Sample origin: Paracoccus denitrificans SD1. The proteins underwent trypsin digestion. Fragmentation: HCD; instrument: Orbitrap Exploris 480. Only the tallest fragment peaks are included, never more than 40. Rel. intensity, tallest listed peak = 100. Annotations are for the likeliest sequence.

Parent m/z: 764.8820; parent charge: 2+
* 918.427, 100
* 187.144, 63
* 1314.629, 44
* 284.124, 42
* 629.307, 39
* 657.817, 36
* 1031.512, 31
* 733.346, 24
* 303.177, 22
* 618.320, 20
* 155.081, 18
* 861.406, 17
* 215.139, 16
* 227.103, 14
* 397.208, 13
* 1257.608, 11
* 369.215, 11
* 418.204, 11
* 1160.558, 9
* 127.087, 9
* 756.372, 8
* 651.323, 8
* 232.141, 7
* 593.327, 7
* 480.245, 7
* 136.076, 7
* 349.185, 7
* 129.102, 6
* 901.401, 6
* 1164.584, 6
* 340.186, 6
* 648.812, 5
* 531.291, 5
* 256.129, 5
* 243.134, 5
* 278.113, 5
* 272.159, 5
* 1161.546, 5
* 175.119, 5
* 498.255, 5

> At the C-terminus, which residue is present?
Arginine, symbol R.

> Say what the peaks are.
175.119 is y1 +R, 232.141 is y2 +G, 303.177 is y3 +A, 418.204 is y4 +D, 531.291 is y5 +I, 618.320 is y6 +S, 733.346 is y7 +D, 861.406 is y8 +Q, 918.427 is y9 +G, 1031.512 is y10 +L, 1160.558 is y11 +E, 1257.608 is y12 +P, 629.307 is y12++, 1314.629 is y13 +G, 657.817 is y13++, 215.139 is b2 +TI, 272.159 is b3 +G, 369.215 is b4 +P, 498.255 is b5 +E, 901.401 is y9-NH3, 648.812 is y13-H2O++, 480.245 is b5-H2O, 593.327 is b6-H2O, 187.144 is a2, 756.372 is parent-NH3++, 127.087 is int(GP-CO), 155.081 is int(GP), 227.103 is int(PE), 243.134 is int(EL), 284.124 is int(GPE), 340.186 is int(PEL), 397.208 is int(IGPE)

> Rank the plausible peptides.
TIGPELGQDSIDAGR, probability 99%

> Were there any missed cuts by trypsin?
None present.

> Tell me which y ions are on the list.
y1, y2, y3, y4, y5, y6, y7, y8, y9, y10, y11, y12 and y13.